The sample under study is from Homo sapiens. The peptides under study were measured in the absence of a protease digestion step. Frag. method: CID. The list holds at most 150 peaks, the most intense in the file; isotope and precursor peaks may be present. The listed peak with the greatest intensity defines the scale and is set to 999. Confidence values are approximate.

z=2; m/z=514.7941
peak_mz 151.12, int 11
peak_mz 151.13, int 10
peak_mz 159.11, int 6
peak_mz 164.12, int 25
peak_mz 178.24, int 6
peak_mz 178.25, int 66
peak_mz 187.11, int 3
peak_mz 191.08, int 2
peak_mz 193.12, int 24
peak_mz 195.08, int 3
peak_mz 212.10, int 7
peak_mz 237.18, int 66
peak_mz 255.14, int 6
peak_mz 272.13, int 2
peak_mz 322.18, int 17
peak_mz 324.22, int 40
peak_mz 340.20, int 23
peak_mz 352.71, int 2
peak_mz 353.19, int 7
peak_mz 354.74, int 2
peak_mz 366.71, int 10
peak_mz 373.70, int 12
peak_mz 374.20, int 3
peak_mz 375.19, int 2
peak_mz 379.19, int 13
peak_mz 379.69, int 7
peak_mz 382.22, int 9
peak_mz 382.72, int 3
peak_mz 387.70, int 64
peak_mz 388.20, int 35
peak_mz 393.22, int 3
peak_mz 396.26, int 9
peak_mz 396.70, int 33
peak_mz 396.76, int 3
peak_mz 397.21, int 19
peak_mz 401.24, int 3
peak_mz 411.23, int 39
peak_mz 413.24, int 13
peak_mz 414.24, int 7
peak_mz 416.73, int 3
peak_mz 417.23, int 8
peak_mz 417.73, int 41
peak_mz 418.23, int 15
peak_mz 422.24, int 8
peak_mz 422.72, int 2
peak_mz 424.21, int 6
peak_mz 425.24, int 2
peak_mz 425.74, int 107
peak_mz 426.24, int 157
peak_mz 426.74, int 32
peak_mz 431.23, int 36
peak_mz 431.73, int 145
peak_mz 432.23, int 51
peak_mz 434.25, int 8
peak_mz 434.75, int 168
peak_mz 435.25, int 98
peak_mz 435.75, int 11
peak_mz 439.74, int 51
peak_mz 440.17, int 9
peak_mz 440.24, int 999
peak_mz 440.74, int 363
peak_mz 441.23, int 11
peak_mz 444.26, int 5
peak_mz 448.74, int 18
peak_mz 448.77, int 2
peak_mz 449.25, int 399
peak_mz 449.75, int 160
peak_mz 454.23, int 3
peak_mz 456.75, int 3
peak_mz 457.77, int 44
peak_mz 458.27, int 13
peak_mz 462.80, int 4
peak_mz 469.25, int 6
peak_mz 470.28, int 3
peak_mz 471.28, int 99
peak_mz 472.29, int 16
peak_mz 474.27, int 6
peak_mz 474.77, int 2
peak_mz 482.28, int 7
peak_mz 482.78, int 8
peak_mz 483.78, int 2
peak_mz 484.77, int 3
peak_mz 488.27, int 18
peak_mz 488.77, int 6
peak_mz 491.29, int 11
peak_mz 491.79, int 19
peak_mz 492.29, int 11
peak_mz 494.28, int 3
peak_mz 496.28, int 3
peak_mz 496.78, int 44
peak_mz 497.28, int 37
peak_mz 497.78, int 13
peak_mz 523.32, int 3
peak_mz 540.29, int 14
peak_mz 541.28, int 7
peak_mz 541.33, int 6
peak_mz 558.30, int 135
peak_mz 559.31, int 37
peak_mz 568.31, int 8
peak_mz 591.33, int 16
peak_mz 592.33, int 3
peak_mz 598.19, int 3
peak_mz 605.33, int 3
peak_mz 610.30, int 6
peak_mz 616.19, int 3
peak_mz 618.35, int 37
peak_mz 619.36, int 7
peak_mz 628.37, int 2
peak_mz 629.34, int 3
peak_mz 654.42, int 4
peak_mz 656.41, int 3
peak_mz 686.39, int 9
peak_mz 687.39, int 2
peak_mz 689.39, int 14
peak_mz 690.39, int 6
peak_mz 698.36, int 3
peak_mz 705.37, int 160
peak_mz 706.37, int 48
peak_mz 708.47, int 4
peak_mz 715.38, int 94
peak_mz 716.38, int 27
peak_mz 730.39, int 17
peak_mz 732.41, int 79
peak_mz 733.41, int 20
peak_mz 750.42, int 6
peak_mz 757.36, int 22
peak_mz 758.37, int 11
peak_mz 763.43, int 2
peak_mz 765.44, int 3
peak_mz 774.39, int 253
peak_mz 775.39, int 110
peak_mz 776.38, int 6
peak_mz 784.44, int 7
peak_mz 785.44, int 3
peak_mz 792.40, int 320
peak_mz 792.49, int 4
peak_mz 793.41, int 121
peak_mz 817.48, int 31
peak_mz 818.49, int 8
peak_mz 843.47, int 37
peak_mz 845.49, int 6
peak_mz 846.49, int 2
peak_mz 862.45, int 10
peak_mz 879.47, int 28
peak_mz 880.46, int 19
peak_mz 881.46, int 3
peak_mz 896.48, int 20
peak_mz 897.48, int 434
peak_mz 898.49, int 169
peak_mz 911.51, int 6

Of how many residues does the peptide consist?
The peptide is 9 residues long.

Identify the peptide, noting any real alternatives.
NPKILVECL (high)

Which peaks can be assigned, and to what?
689.39 (y(6)); 817.48 (y(7)); 457.77 (y(8)^2); 212.10 (b(2)); 340.20 (b(3)); 897.48 (b(8)); 449.25 (b(8)^2); 195.08 (b(2)-NH3); 324.22 (b(6)-H2O^2); 879.47 (b(8)-H2O); 880.46 (b(8)-NH3); 440.24 (b(8)-H2O^2); 440.74 (b(8)-H2O^2+i); 449.75 (b(8)^2+i); 458.27 (y(8)^2+i); 690.39 (y(6)+i); 818.49 (y(7)+i); 881.46 (b(8)-NH3+i); 898.49 (b(8)+i)

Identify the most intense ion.
For m/z 440.24, the assignment is b(8)-H2O^2: the first 8 residues (NPKILVEC), charge 2+ after loss of water.

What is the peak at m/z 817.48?
The ion y(7) accounts for m/z 817.48: the last 7 residues (KILVECL), charge 1+.